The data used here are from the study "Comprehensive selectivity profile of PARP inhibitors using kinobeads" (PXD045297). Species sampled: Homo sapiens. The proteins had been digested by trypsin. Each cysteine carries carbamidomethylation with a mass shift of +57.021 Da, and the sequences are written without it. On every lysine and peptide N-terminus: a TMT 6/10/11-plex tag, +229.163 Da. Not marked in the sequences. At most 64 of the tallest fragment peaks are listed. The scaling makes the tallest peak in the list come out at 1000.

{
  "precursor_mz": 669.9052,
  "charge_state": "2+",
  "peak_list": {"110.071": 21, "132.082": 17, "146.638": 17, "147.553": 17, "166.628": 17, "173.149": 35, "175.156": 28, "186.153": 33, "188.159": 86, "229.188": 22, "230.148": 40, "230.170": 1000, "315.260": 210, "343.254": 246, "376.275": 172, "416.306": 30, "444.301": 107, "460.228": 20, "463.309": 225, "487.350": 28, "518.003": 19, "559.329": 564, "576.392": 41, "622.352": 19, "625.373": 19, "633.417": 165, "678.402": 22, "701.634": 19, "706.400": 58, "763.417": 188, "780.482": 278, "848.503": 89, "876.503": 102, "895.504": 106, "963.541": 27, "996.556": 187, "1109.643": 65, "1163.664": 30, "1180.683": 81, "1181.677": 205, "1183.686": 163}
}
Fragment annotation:
230.17  intact tag
315.26  a1
343.25  b1
376.28  y1
416.31  a2
444.30  b2
463.31  y2
559.33  b3
576.39  y3
633.42  y4
678.40  a4
706.40  b4
763.42  b5
780.48  y5
848.50  a6
876.50  b6
895.50  y6
963.54  b7
996.56  y7
Top candidate: LTDFGLSK (prob. 50%); alternatively ITDFGLSK (prob. 50%)
These differ only by I and L, which have the same mass.
Measured neutral mass: 1337.796 Da